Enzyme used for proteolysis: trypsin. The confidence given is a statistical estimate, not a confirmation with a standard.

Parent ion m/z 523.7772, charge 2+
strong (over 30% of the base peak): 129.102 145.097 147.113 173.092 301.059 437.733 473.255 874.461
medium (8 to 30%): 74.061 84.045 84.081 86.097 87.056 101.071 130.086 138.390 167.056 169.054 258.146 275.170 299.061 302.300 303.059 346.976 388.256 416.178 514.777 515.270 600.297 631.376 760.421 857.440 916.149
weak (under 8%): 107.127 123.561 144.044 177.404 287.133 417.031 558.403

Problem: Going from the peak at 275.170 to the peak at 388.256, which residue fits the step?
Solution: The gap comes to 113.086. The residue that fits is leucine or isoleucine (L/I), residue mass 113.084.

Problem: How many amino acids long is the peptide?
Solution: The peptide has 9 residues.

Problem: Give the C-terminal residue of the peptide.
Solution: Lysine (K).

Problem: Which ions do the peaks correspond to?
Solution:
y1 +K: 147.113
y2 +Q: 275.170
y3 +I: 388.256
y5 +KD: 631.376
y6 +E: 760.421
y7 +N: 874.461
y7++: 437.733
y8++ +A: 473.255
b2 +TA: 173.092
b3 +N: 287.133
b4 +E: 416.178
y1-H2O: 129.102
y1-NH3: 130.086
y2-NH3: 258.146
y7-NH3: 857.440
a1: 74.061
a2: 145.097
p-H2O++: 514.777
p-NH3++: 515.270
immonium E-H2O: 84.045
immonium K-NH3: 84.081
immonium L/I: 86.097
immonium N: 87.056
immonium Q: 101.071

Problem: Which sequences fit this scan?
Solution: TANEKDIQK
Estimated probability: 0.99
Alternative assignments: -

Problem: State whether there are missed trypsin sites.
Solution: 1, namely after K5.

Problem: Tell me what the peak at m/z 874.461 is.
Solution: What appears at m/z 874.461 is y7, namely the last 7 residues (NEKDIQK), charge 1+.